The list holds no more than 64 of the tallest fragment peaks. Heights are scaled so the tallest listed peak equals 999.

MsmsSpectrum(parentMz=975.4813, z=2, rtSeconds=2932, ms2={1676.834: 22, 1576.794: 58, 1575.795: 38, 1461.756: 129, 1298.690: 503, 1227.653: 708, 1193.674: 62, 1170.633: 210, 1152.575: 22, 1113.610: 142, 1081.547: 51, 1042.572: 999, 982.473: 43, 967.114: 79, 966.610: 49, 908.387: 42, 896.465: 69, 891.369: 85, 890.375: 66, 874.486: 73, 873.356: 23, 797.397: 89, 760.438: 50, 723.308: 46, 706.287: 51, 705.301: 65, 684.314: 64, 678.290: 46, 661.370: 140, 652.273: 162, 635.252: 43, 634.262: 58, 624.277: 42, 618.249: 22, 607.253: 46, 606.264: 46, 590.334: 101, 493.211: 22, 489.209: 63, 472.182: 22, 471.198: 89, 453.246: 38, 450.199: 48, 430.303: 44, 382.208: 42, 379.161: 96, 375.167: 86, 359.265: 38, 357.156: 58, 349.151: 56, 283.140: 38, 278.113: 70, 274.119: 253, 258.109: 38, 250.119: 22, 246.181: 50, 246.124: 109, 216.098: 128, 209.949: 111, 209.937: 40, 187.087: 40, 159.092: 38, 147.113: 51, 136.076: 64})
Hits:
* SWTNYAGGAPANVAC[Carbamidomethyl]ALVK - 99%
Elemental formula: C86H132N24O26S; Mass error: +0.8 ppm; Cleavages seen: 16 of 18; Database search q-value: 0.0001; Protein: Fructokinase (cscK, P73521); Residues: 28-46; Taxon: Synechocystis sp.; Measured neutral mass: 1948.948 Da
Annotated peaks: 136.076 = imm. Y, 147.113 = y(1), 159.092 = imm. W, 216.098 = int. TN, 246.124 = a(2), 246.181 = y(2), 250.119 = int. NY-CO, 274.119 = b(2), 278.113 = int. NY, 283.140 = int. PAN, 349.151 = int. NYA, 357.156 = b(3)-H2O, 359.265 = y(3), 375.167 = b(3), 379.161 = int. TNY, 382.208 = int. PANV, 430.303 = y(4), 450.199 = int. TNYA, 453.246 = int. PANVA, 471.198 = b(4)-H2O, 472.182 = b(4)-NH3, 489.209 = b(4), 590.334 = y(5), 624.277 = a(5), 634.262 = b(5)-H2O, 635.252 = b(5)-NH3, 652.273 = b(5), 661.370 = y(6), 705.301 = b(6)-H2O, 706.287 = b(6)-NH3, 723.308 = b(6), 760.438 = y(7), 874.486 = y(8), 890.375 = b(9)-H2O, 891.369 = b(9)-NH3, 908.387 = b(9), 1042.572 = y(10), 1113.610 = y(11), 1170.633 = y(12), 1227.653 = y(13), 1298.690 = y(14), 1461.756 = y(15), 1575.795 = y(16), 1576.794 = y(16) 13C, 1676.834 = y(17)

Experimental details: Organism of origin: Synechocystis sp. PCC 6803 substr. GT-I. Recorded for this sample: strain: PCC 6803 substrain GT-I; material: cells; medium: BG-11; setting: turbidostat photobioreactor, artificial day-night light regime, 7% CO2. Protein cleavage by trypsin. The measurements used Q Exactive HF as the mass spectrometer and HCD for fragmentation.